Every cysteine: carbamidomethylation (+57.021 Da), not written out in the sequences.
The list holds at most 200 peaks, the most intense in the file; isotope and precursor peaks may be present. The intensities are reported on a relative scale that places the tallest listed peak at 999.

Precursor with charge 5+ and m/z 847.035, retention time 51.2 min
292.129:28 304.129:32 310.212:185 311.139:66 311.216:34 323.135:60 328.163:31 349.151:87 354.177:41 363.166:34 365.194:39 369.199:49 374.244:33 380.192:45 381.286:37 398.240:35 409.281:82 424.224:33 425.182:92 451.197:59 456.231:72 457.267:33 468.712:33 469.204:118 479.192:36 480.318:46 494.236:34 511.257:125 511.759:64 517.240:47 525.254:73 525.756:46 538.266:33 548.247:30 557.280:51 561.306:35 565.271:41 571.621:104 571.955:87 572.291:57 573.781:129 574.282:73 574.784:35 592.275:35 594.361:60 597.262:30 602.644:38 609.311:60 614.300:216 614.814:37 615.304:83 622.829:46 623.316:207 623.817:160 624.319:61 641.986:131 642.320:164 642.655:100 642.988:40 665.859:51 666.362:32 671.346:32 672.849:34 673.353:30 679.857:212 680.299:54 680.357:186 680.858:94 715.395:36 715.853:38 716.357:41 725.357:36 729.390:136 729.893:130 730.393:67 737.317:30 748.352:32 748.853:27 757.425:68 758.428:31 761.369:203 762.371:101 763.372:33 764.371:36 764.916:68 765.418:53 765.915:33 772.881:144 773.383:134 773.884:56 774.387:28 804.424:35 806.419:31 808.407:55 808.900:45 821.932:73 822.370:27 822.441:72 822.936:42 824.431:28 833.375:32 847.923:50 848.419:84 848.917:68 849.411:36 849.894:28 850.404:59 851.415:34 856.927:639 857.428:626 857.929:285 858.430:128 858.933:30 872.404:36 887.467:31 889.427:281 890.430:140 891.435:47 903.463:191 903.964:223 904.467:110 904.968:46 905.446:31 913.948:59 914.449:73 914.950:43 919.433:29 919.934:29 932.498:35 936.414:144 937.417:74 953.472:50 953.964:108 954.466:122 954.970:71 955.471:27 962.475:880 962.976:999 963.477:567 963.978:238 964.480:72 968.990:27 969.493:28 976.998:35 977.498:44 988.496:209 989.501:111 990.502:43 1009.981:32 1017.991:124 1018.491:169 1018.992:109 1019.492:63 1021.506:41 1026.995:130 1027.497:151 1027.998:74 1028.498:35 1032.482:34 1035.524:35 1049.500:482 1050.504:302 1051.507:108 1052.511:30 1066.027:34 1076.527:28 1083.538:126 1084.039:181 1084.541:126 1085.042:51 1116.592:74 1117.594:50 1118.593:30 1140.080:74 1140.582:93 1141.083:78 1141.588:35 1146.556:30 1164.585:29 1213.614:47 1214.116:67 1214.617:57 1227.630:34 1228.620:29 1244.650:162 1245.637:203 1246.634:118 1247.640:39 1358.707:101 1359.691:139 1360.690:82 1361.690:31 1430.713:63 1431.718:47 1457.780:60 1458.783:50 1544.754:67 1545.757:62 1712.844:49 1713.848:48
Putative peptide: AQQEDLHNIPVLVANYFLLEPNPANADQKVQFGTSGHR (99%)
Mods: none | Monoisotopic mass: 4230.1247 Da | Matched intensity: 84% | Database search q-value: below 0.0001 | Species: Aliivibrio salmonicida | Neutral mass: 4230.139 Da
Ions assigned:
310.212 → IPV internal
311.139 → b3-NH3
311.216 → IPV internal iso1
328.163 → b3
349.151 → ANY internal
354.177 → PANA internal
365.194 → LHN internal
369.199 → y3
374.244 → FLL internal
380.192 → PNPA internal
398.240 → LVAN internal
409.281 → PVLV internal
424.224 → YFL internal
425.182 → NYF internal
456.231 → y4
468.712 → b8(2+)
469.204 → PANAD internal
480.318 → PVLVA internal
494.236 → PNPAN internal
525.254 → b9(2+)
525.756 → b9(2+) iso1
538.266 → NYFL internal
557.280 → y5
565.271 → b10-NH3(2+)
571.621 → y16(3+)
571.955 → y16(3+) iso1
572.291 → y16(3+) iso2
573.781 → b10(2+)
574.282 → b10(2+) iso1
574.784 → b10(2+) iso2
594.361 → PVLVAN internal
597.262 → PANADQ internal
614.300 → y6
615.304 → y6 iso1
622.829 → y11(2+)
623.316 → b11(2+)
623.817 → b11(2+) iso1
624.319 → b11(2+) iso2
641.986 → y18(3+)
642.320 → y18(3+) iso1
642.655 → y18(3+) iso2
642.988 → y18(3+) iso3
671.346 → b12-NH3(2+)
679.857 → b12(2+)
680.357 → b12(2+) iso1
680.858 → b12(2+) iso2
729.390 → b13(2+)
729.893 → b13(2+) iso1
730.393 → b13(2+) iso2
761.369 → y7
762.371 → y7 iso1
763.372 → y7 iso2
764.371 → y14-NH3(2+)
764.916 → b14(2+)
765.418 → b14(2+) iso1
765.915 → b14(2+) iso2
772.881 → y14(2+)
773.383 → y14(2+) iso1
773.884 → y14(2+) iso2
774.387 → y14(2+) iso3
808.407 → y15(2+)
821.932 → b15(2+)
822.370 → b7
822.441 → b15(2+) iso1
822.936 → b15(2+) iso2
856.927 → y16(2+)
857.428 → y16(2+) iso1
857.929 → y16(2+) iso2
858.430 → y16(2+) iso3
872.404 → y8-NH3
889.427 → y8
890.430 → y8 iso1
891.435 → y8 iso2
903.463 → b16(2+)
903.964 → b16(2+) iso1
904.467 → b16(2+) iso2
904.968 → b16(2+) iso3
913.948 → y17(2+)
914.449 → y17(2+) iso1
914.950 → y17(2+) iso2
936.414 → b8
937.417 → b8 iso1
953.472 → y18-H2O(2+)
953.964 → y18-NH3(2+)
954.466 → y18-NH3(2+) iso1
954.970 → y18-NH3(2+) iso2
955.471 → y18-NH3(2+) iso3
962.475 → y18(2+)
962.976 → y18(2+) iso1
963.477 → y18(2+) iso2
963.978 → y18(2+) iso3
976.998 → b17(2+)
977.498 → b17(2+) iso1
988.496 → y9
989.501 → y9 iso1
990.502 → y9 iso2
1017.991 → y19-H2O(2+)
1018.491 → y19-NH3(2+)
1018.992 → y19-NH3(2+) iso1
1019.492 → y19-NH3(2+) iso2
1021.506 → a9
1026.995 → y19(2+)
1027.497 → y19(2+) iso1
1027.998 → y19(2+) iso2
1028.498 → y19(2+) iso3
1032.482 → b9-NH3
1049.500 → b9
1050.504 → b9 iso1
1051.507 → b9 iso2
1052.511 → b9 iso3
1083.538 → y20(2+)
1084.039 → y20(2+) iso1
1084.541 → y20(2+) iso2
1085.042 → y20(2+) iso3
1116.592 → y10
1117.594 → y10 iso1
1118.593 → y10 iso2
1140.080 → y21(2+)
1140.582 → y21(2+) iso1
1141.083 → y21(2+) iso2
1141.588 → y21(2+) iso3
1146.556 → b10
1213.614 → y22(2+)
1214.116 → y22(2+) iso1
1214.617 → y22(2+) iso2
1244.650 → y11
1358.707 → b12
1430.713 → y13
1431.718 → y13 iso1
1457.780 → b13
1458.783 → b13 iso1
1544.754 → y14
1545.757 → y14 iso1
1712.844 → y16
1713.848 → y16 iso1

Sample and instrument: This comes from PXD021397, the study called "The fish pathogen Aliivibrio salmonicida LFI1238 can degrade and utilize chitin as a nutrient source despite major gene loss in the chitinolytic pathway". Material from Aliivibrio salmonicida LFI1238 was analysed. Experimental condition: strain: LFI1238; medium: minimal medium with 1% beta-chitin as sole carbon source; time: mid-exponential phase. Protein digestion was performed with trypsin. Instrument and fragmentation method: Q Exactive, HCD.